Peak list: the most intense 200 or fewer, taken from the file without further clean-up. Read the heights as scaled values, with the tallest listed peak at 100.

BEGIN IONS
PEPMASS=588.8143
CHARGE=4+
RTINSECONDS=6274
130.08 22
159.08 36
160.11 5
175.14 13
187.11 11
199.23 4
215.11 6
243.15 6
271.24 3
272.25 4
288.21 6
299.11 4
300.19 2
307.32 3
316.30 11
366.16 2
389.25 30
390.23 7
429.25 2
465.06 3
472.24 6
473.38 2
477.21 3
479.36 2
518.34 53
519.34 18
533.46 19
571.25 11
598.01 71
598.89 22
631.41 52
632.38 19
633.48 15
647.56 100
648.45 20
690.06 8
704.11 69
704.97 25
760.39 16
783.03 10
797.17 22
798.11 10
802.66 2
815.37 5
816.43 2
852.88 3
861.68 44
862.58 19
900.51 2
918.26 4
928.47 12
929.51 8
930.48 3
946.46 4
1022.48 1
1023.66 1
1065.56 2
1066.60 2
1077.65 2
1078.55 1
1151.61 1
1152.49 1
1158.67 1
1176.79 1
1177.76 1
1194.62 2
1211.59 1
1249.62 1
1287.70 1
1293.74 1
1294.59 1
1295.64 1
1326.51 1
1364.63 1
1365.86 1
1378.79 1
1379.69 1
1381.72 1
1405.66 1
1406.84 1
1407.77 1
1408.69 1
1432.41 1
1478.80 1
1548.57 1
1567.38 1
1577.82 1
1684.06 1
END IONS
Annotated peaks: y1 +R 175.14, y2 +L 288.21, y3 +T 389.25, y4 +E 518.34, y5 +L 631.41, y5^2 316.30, y6 +E 760.39, y7 +W 946.46, y9 +VL 1158.67, y10 +E 1287.70, b4 472.24, b5 +V 571.25, b7 +PF 815.37, b8 +L 928.47, b9 +H 1065.56, b9^2 533.46, b10 +E 1194.62, b10^2 598.01, b11^2 +V 647.56, b12^2 +L 704.11, b13^2 +W 797.17, b14^2 +E 861.68, b15^2 +L 918.26, y2-NH3 271.24, a8 900.51, imm W 159.08, y3 M+1 390.23, b4 M+1 473.38, y4 M+1 519.34, y5 M+1 632.38, b7 M+1 816.43
Best hit: ARDEVPFLHEVLWELETLR
Posterior probability: 99%
PTMs: none
Calculated mass: 2351.2274 Da
Precursor error: +0.3 ppm
Bond coverage: 14 of 18
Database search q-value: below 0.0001
Observed mass: 2351.228 Da

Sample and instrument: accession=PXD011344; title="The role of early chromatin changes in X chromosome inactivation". The biological material was derived from Mus musculus. Conditions of this sample: strain: TX1072 female embryonic stem cell line or derived clone; material: embryonic stem cell nuclear extract; extract: anti-FLAG immunoprecipitation, on-bead digest. Proteolysis was carried out with trypsin. Measured on Orbitrap Fusion (HCD). Expect fragment mass errors of up to 0.5 m/z.